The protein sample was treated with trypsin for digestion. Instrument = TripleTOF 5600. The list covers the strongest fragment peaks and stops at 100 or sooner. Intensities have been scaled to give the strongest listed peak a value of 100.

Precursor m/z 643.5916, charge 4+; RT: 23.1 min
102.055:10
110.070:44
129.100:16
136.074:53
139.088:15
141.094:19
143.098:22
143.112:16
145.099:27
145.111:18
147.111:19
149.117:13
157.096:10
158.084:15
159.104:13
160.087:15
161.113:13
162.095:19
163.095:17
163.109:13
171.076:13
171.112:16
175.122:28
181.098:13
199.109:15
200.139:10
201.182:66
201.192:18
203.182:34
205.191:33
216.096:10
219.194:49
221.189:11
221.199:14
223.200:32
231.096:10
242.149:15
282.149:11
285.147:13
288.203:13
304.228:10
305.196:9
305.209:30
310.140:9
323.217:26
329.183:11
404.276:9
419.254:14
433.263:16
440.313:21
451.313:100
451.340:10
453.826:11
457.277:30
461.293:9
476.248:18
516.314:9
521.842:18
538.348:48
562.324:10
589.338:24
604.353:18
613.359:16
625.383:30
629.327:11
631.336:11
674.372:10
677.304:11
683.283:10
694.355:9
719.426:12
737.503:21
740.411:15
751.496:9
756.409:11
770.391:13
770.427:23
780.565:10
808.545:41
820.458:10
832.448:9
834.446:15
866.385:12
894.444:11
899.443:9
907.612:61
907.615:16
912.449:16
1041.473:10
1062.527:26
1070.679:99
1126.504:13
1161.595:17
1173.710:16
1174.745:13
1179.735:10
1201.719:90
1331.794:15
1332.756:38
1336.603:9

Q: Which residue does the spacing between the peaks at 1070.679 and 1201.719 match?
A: The distance between the peaks is 131.040, which fits the residue mass of methionine (M), 131.040.

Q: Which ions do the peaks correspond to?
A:
  451.31 y1+
  538.35 y2+
  625.38 y3+
  740.41 y4+
  912.45 y6+
  737.50 b1+
  808.55 b2+
  907.62 b3+
  1070.68 b4+
  1201.72 b5+
  1332.76 b6+
  894.44 y6-H2O+
  677.30 y10-NH3++
  102.06 E immonium
  136.07 Y immonium
  305.21 intact tag

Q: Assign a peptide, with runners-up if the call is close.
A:
#1 (+304.21)-K(+304.21)AVYMMPTEGDDSSK(+304.21) (99%)

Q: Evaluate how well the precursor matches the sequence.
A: The computed m/z is 643.5945; the error is therefore -4.5 ppm.

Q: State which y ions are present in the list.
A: y1, y2, y3, y4 and y6.

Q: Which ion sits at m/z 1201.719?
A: The ion at m/z 1201.719 is b5+, corresponding to the first 5 residues (KAVYM), charge 1+.